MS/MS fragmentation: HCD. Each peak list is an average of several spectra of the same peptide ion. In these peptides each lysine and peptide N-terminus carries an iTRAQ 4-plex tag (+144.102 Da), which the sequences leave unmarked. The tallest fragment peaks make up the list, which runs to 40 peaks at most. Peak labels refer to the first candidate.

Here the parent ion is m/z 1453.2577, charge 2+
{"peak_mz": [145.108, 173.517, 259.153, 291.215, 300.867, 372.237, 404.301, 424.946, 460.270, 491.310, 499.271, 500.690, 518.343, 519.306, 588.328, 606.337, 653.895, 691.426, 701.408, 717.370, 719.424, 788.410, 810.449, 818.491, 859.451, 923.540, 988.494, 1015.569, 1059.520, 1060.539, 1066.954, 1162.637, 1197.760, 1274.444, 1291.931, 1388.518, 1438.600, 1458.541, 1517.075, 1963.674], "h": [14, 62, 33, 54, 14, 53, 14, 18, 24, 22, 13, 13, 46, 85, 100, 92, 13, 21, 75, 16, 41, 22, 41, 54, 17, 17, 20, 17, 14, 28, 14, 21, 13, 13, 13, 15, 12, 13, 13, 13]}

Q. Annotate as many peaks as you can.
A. {"291.22": "y1", "404.30": "y2", "518.34": "y3", "810.45": "y5", "923.54": "y6", "259.15": "b1", "372.24": "b2", "519.31": "b3", "606.34": "b4", "719.42": "b5", "818.49": "b6", "588.33": "b4-H2O", "701.41": "b5-H2O", "1015.57": "b8-H2O", "491.31": "a3", "691.43": "a5", "145.11": "whole tag"}

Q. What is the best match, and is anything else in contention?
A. NLFSIVSQEPMLFNMSIYENIK [99%]

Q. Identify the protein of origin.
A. Multidrug resistance protein 1 (PF3D7_0523000, Q7K6A5), residues 1249 to 1270.

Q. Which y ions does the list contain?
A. y1, y2, y3, y5 and y6.

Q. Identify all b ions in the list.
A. b1, b2, b3, b4, b5 and b6.